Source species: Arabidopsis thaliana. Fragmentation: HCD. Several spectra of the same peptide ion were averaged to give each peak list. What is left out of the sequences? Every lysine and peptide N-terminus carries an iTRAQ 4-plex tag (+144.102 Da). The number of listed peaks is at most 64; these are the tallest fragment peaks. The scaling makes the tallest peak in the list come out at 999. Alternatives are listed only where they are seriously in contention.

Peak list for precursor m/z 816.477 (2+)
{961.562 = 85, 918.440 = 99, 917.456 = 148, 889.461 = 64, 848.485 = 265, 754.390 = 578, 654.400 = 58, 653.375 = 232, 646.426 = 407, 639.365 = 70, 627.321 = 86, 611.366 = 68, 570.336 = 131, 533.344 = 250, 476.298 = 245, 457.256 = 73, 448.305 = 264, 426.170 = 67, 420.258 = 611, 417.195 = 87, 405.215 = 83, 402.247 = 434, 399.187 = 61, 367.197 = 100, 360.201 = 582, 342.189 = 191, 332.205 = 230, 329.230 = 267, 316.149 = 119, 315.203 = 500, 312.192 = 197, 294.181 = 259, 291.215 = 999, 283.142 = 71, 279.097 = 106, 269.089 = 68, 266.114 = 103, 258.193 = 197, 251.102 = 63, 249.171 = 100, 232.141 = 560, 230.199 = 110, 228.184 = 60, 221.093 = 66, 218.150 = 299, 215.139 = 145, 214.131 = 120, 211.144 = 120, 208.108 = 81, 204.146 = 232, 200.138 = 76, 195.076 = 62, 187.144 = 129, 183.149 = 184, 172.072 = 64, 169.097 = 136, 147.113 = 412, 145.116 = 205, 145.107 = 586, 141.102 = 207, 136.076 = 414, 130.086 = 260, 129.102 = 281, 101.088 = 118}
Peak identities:
mz,ion
291.215,y1
420.258,y2
145.107,cleaved tag
360.201,b2
232.141,b1
402.247,y2-H2O
646.426,y4
848.485,y6
294.181,internal PLT-H2O
533.344,y3
204.146,a1
653.375,b5-H2O
332.205,a2
312.192,internal PLT
342.189,b2-H2O
570.336,b4
316.149,internal ISD
417.195,internal TISD
961.562,y7
457.256,b3
ID: SQPLTISDLIEK
Reliability: high
Other candidates: -
Cleavages seen: 10 of 11
Protein match: Protein PLASTID TRANSCRIPTIONALLY ACTIVE 16, chloroplastic (PTAC16, Q9STF2)
Location: 237-248
Species: Arabidopsis thaliana
Stretches of unproven order: S7-D8